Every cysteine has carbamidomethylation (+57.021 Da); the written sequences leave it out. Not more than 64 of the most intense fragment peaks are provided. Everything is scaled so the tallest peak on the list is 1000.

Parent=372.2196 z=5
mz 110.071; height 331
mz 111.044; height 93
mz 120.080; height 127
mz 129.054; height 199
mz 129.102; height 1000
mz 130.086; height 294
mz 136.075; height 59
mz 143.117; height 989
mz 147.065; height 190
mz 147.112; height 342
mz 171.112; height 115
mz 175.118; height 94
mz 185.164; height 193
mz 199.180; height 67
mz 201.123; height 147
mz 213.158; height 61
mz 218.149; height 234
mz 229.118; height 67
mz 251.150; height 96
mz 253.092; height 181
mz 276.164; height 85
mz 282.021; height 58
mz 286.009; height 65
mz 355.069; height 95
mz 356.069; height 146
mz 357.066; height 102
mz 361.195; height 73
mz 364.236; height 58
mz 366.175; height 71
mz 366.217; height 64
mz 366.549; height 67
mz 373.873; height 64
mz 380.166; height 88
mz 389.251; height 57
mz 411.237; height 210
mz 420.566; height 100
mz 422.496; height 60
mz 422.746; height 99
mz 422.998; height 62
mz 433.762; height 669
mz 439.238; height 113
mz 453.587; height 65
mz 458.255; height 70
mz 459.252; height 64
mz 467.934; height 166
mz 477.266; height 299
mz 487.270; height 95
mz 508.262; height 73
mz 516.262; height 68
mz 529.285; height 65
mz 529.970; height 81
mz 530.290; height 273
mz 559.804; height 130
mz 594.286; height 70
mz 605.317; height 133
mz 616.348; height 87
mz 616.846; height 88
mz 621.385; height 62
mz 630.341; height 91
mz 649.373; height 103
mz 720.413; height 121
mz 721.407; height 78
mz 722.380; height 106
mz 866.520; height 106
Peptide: GIVKDIIHDPGRGAPLAK
Estimated confidence: confident
Other candidates: nothing close
PTMs: none
Elemental formula: C83H141N25O23
Error: -0.9 ppm
Intensity explained: 63%
Cleavages seen: 10 of 17
From protein: Large ribosomal subunit protein uL2 (RPL8, P62917)
Location: 43-60
Taxon: Homo sapiens
Observed mass: 1856.062 Da
Stretches of unproven order: G1-I2, D5-I6, H8-D9, P10-G13, P15-L16
Fragment assignments:
imm H	110.071
y1-H2O	129.102
y1-NH3	130.086
a2	143.117
y1	147.112
b2	171.112
internal IV-CO	185.164
y2-NH3	201.123
internal IV	213.158
y2	218.149
internal DI	229.118
internal IH	251.150
internal HD	253.092
internal IIH	364.236
internal IHD	366.175
y12+++	411.237
y9++	433.762
internal PGRGA	439.238
b13+++	453.587
b14+++	477.266
y14+++	487.270
y15+++	529.970
y11++	559.804
y12++	616.348
y12++ isotope	616.846
y9	866.520

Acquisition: Origin (species): Homo sapiens. Conditions of this sample: material: UPS1 protein standard spike-in; dose: 600 fmol UPS1; method: Q Exactive shotgun LC-MS/MS. Proteins were digested with trypsin. The fragmentation method was HCD.